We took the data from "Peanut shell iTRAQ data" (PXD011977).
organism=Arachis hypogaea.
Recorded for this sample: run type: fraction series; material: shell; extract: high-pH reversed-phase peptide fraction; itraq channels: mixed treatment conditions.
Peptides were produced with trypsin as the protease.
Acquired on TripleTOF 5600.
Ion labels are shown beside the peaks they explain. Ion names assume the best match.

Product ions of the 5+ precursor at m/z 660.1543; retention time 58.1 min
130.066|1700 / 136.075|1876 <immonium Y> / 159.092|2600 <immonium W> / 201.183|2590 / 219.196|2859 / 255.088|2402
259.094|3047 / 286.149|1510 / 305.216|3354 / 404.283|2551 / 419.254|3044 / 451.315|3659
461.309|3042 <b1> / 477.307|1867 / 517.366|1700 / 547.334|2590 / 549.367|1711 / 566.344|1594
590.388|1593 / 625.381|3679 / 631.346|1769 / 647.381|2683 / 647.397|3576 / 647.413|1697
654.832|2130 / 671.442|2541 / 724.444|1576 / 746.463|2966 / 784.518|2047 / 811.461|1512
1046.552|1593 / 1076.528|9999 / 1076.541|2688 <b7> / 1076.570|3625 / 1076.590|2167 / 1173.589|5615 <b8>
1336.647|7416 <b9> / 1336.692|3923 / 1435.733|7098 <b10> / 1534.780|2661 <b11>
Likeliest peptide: [iTRAQ8plex]-RPASNMDPYVVTSLIADTTILWK[iTRAQ8plex]P
ID confidence: probable
Modified residues: an iTRAQ 8-plex tag on the N-terminus and an iTRAQ 8-plex tag on K23; Elemental formula: C136[13C]14H242N36[15N]2O42S; Monoisotopic mass: 3295.8100 Da; Precursor mass error: -22.7 ppm; Intensity explained: 28%; Backbone bonds with an ion: 6 of 23; Protein: Glutamine synthetase (Ahy_B05g075516, A0A444Z1D2); Position in protein: 334-357; Species: Arachis hypogaea